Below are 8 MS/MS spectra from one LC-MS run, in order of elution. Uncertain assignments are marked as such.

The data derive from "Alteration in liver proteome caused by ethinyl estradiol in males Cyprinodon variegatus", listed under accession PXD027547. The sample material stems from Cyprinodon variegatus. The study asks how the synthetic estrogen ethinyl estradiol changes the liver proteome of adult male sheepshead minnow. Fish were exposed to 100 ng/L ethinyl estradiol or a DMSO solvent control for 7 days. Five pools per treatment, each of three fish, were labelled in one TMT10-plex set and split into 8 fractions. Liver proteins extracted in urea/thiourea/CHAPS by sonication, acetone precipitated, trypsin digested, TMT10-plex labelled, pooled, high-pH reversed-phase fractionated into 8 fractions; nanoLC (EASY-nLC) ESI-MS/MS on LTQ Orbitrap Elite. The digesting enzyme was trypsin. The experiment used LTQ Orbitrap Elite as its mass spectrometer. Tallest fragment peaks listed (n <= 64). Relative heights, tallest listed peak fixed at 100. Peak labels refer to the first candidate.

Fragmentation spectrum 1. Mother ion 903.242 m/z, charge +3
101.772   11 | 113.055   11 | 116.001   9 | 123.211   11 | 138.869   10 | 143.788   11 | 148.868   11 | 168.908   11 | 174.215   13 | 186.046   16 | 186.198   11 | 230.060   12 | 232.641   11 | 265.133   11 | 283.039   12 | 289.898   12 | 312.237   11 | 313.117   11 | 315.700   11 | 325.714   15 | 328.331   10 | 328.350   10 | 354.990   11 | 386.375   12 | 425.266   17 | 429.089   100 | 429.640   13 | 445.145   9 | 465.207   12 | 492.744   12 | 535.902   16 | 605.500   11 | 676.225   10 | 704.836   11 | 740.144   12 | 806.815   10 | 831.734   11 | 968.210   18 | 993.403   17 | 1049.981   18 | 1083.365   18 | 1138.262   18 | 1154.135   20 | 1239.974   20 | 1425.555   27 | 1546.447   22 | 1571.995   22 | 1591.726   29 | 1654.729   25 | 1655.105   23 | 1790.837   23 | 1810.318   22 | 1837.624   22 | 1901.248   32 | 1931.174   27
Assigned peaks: none
Rank 1: no peptide assigned

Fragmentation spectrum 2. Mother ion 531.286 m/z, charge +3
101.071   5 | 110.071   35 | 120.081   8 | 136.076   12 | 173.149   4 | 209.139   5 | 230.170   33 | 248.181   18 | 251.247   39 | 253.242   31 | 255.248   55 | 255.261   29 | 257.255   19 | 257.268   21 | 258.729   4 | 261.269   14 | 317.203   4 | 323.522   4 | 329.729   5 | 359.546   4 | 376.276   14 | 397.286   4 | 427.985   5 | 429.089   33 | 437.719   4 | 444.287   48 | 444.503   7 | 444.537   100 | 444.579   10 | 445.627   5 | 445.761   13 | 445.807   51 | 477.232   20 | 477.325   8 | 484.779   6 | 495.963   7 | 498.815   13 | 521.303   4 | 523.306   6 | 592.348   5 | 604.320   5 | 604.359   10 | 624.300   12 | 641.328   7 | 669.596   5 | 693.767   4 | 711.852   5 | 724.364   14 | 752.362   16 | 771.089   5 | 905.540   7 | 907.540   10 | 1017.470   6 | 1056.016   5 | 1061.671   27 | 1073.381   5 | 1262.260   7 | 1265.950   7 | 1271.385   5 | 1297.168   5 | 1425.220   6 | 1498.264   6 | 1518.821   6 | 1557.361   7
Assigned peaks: {"376.276": "y1 +K(tmt)", "604.359": "y3 +NN", "484.779": "y6²⁺ +QHV", "323.522": "y6³⁺", "317.203": "b1 +(tmt)-S", "477.232": "b2 +C(cam)", "624.300": "b3 +F", "752.362": "b4 +Q", "724.364": "a4", "101.071": "imm. Q", "110.071": "imm. H", "120.081": "imm. F", "230.170": "tag ion"}
Rank 1: (tmt)-SC(cam)FQHVNNK(tmt)
ID confidence: leaning, 75%
Other candidates: something unlisted (doubtful, 25%)

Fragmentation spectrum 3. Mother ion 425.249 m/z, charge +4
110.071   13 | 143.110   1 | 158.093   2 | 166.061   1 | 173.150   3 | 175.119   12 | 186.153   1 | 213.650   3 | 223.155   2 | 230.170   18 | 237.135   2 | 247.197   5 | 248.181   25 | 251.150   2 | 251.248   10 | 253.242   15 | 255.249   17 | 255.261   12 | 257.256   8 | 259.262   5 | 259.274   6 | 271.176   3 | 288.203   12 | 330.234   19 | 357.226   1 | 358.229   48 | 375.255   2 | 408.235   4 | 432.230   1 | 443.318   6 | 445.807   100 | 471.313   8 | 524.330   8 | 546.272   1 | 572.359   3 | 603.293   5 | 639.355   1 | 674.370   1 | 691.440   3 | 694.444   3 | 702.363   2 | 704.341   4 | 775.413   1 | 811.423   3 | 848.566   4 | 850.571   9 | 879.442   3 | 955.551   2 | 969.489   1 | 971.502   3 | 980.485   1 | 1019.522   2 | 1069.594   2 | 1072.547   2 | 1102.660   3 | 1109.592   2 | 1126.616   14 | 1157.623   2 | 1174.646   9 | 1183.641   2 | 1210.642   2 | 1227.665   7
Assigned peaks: none
Rank 1: no peptide assigned

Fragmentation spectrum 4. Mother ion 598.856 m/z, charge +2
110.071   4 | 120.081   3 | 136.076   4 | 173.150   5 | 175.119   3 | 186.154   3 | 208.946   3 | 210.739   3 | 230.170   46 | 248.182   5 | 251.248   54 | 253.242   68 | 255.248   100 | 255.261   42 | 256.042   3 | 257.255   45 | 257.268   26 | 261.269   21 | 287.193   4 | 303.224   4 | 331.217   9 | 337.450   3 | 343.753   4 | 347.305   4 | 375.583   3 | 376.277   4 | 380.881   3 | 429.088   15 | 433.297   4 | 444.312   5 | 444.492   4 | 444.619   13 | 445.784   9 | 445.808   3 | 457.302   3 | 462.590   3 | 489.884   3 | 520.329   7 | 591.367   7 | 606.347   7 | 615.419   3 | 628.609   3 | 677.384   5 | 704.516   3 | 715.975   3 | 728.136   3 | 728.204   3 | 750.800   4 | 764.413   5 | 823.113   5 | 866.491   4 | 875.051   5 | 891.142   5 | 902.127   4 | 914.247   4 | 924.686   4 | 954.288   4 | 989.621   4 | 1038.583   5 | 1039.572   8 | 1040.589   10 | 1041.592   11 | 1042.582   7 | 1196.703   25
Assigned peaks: {"376.277": "y1 +K(tmt)", "433.297": "y2 +G", "520.329": "y3 +S", "591.367": "y4 +A", "866.491": "y6 +FQ", "331.217": "b1 +(tmt)-T", "606.347": "b3 +FQ", "677.384": "b4 +A", "764.413": "b5 +S", "303.224": "a1", "1196.703": "parent", "120.081": "imm. F", "230.170": "tag ion"}
Rank 1: (tmt)-TFQASGK(tmt)
ID confidence: leaning, 65%
Other candidates: something unlisted (doubtful, 35%)

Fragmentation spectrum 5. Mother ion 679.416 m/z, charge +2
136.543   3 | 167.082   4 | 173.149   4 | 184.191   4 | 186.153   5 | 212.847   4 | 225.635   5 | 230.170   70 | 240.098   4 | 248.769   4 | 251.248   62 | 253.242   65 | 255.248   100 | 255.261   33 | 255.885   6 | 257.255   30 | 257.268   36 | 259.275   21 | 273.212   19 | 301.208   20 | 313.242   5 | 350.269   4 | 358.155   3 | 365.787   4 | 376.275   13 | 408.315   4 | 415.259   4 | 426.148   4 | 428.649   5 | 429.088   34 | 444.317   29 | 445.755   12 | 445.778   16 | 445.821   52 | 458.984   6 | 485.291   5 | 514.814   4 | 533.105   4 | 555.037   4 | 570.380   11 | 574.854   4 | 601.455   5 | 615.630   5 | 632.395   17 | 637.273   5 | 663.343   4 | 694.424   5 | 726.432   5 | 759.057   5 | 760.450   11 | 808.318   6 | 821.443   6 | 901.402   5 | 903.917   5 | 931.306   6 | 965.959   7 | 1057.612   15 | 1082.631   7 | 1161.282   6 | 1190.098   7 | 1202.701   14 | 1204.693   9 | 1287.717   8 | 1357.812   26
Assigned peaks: {"376.275": "y1 +K(tmt)", "632.395": "y3 +QQ", "760.450": "y4 +Q", "1057.612": "y7 +PSL", "301.208": "b1 +(tmt)-A", "485.291": "b3 +PS", "726.432": "b5 +LQ", "273.212": "a1", "1357.812": "parent", "230.170": "tag ion"}
Rank 1: (tmt)-APSLQQQK(tmt)
ID confidence: tentative, 60%
Other candidates: something unlisted (tentative, 40%)

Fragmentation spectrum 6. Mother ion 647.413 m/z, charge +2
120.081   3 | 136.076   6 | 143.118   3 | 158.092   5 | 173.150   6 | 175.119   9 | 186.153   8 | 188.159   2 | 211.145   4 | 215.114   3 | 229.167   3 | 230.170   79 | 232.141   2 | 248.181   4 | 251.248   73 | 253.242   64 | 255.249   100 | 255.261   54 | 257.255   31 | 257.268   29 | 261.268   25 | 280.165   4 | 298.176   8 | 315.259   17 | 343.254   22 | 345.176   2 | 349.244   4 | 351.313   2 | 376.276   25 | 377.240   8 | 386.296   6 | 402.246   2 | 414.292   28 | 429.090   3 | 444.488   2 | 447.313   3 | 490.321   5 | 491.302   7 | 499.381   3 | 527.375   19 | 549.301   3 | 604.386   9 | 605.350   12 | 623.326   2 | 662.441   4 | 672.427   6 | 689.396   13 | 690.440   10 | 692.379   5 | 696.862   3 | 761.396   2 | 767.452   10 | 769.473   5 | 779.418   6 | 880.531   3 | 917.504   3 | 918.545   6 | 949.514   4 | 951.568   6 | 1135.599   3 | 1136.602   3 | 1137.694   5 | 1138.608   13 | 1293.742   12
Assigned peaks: {"376.276": "y1 +K(tmt)", "491.302": "y2 +D", "604.386": "y3 +I", "767.452": "y4 +Y", "880.531": "y5 +I", "951.568": "y6 +A", "343.254": "b1 +(tmt)-L", "414.292": "b2 +A", "527.375": "b3 +I", "690.440": "b4 +Y", "918.545": "b6 +ID", "672.427": "b4-H2O", "315.259": "a1", "386.296": "a2", "499.381": "a3", "662.441": "a4", "136.076": "imm. Y", "230.170": "tag ion"}
Rank 1: (tmt)-LAIYIDK(tmt)
ID confidence: fairly confident, 90%
Likely also present: (tmt)-FLDSSIGIGR (2+), giving y1 175.119, y2 232.141, y4 402.246, b2 490.321, b3 605.350, y7 689.396, b4 692.379, b5 779.418, y9 917.504, b7 949.514

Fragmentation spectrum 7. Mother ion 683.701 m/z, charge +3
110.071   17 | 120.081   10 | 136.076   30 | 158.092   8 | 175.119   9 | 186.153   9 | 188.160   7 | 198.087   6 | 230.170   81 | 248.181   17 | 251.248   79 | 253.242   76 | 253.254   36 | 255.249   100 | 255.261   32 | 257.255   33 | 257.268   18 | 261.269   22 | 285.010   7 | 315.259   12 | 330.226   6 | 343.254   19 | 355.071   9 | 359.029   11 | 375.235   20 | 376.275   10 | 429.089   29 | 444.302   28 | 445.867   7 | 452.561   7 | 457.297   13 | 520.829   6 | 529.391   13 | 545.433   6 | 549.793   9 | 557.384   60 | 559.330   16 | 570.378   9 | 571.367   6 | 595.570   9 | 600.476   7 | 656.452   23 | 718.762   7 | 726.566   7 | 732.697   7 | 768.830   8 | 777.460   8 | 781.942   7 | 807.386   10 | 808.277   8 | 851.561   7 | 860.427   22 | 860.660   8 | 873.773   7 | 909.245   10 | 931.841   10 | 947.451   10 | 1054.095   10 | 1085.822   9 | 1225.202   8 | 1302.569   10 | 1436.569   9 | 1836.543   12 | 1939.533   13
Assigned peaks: {"175.119": "y1 +R", "375.235": "y3 +LS", "860.427": "y7", "947.451": "y8 +S", "343.254": "b1 +(tmt)-L", "444.302": "b2 +T", "557.384": "b3 +L", "656.452": "b4 +V", "158.092": "y1-NH3", "315.259": "a1", "529.391": "a3", "230.170": "tag ion"}
Rank 1: (tmt)-LTLVQSGSSSPC(cam)LDLSR
ID confidence: fairly confident, 95%

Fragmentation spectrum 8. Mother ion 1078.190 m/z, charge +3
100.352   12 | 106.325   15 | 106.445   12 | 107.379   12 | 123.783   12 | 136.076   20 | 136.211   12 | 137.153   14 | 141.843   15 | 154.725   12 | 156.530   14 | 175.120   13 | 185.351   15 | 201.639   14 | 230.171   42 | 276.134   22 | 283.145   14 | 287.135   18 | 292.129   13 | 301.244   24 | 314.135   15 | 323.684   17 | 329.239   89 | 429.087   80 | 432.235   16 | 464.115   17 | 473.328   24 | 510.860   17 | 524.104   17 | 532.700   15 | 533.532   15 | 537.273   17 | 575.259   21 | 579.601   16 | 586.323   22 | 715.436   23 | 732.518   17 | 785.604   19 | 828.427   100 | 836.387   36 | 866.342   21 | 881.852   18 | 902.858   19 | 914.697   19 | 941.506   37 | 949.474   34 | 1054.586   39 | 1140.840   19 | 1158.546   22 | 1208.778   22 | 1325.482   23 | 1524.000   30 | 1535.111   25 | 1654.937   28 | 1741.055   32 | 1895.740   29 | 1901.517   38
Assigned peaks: {"175.120": "y1 +R", "836.387": "y6", "949.474": "y7 +L", "329.239": "b1 +(tmt)-V", "586.323": "b3 +PC(cam)", "828.427": "b5 +QN", "941.506": "b6 +I", "1054.586": "b7 +I", "287.135": "y2-NH3", "301.244": "a1", "136.076": "imm. Y", "230.171": "tag ion"}
Rank 1: (tmt)-VPC(cam)QNIIGQEGMGFTYQMLQFQEER
ID confidence: fairly confident, 90%